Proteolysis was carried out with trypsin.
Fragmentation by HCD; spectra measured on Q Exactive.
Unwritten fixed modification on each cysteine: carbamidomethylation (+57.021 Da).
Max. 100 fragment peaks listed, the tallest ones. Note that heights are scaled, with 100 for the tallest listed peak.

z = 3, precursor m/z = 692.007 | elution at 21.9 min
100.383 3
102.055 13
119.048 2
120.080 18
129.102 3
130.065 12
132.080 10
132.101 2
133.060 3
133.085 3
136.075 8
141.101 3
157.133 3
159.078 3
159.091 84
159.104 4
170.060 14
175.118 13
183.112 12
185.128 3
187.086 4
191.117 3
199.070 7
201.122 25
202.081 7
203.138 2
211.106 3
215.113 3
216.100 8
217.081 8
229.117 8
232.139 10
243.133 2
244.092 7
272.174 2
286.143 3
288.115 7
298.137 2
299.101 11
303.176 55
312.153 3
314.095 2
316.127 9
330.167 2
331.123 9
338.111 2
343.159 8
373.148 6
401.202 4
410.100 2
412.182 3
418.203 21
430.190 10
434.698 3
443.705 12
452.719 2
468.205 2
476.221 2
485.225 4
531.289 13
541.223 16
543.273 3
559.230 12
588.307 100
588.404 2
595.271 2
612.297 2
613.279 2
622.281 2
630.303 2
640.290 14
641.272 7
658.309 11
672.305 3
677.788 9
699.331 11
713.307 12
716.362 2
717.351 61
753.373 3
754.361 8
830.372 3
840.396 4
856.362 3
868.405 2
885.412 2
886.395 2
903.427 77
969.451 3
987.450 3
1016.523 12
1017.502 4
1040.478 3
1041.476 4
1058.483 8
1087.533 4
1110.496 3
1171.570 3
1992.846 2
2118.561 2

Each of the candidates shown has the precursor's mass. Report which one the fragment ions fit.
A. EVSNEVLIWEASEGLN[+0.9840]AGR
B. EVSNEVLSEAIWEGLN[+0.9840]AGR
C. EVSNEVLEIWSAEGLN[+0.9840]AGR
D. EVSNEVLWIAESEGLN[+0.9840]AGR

B
Matched b and y fragment ions: 11 for A, 17 for B, 11 for C and 11 for D.

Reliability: 99%
Peak labels:
102.06: a1
157.13: internal AI-28
159.09: imm. W
175.12: y1
185.13: internal AI
199.07: internal SE-18
201.12: a2
202.08: internal SN
211.11: b2-18
215.11: y2-17
217.08: internal SE
229.12: b2
232.14: y2
244.09: internal NE
286.14: y6-17^2+
288.12: internal SEA
298.14: b3-18
303.18: y3
316.13: internal WE
331.12: internal SNE
343.16: internal NEV
373.15: internal WEG
401.20: internal LSEA
412.18: b4-18
418.20: y4
430.19: b4
443.71: y8-17^2+
531.29: y5
541.22: b5-18
559.23: b5
588.31: y6
630.30: a6
640.29: b6-18
641.27: b6-17
658.31: b6
699.33: y7-18
717.35: y7
753.37: b7-18
754.36: b7-17
840.40: b8-18
885.41: y8-18
886.40: y8-17
903.43: y8
969.45: b9-18
987.45: b9
1016.52: y9
1040.48: b10-18
1041.48: b10-17
1058.48: b10
1087.53: y10
1171.57: b11